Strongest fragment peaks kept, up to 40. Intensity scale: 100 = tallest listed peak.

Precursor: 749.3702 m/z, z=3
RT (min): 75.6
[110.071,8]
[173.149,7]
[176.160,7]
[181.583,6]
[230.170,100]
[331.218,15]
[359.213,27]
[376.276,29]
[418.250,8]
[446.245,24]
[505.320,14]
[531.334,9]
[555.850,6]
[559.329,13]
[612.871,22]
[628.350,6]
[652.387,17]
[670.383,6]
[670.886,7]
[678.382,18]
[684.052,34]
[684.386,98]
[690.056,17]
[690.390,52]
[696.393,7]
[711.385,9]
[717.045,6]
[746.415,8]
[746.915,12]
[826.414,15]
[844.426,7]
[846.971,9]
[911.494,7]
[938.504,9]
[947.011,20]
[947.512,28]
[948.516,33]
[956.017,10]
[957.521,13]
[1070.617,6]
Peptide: (+229.16)-ESIS(+79.97)T(+79.97)DNTK(+229.16)FEK(+229.16) - 0.95
Molecular formula: C83[13C]12H157N18[15N]3O36P2
Monoisotopic mass: 2245.0889 Da
Precursor error: -0.1 ppm
Cleavages seen: 9 of 11
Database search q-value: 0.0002
Source protein: Ribonuclease, putative (PF3D7_0615400, C6KSZ5)
Species: Plasmodium falciparum
Measured neutral mass: 2245.089 Da
Peak labels: 230.17 cleaved tag; 376.28 y1+; 359.21 b1+; 446.25 b2+; 612.87 y6++; 652.39 y3+; 331.22 a1+; 505.32 y2+; 559.33 b3+; 531.33 a3+; 418.25 a2+; 670.89 y7++ iso1; 628.35 b4-H3PO4+; 555.85 y5++; 670.38 y7++

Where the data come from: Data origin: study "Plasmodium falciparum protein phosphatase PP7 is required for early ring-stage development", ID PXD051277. organism=Plasmodium falciparum 3D7. Conditions of this sample: strain: 3D7 DiCre PP7-HA:loxP; material: schizonts (saponin-lysed parasite pellet); medium: RPMI 1640 with Albumax II in human erythrocytes; extract: SMOAC phosphopeptide enrichment, basic reversed-phase fractionation; tmt channels: vehicle (DMSO) vs rapamycin-induced PP7 disruption, 5 each; fraction: fraction 4. The protease here was trypsin. Note that the data were acquired on Orbitrap Eclipse with HCD fragmentation.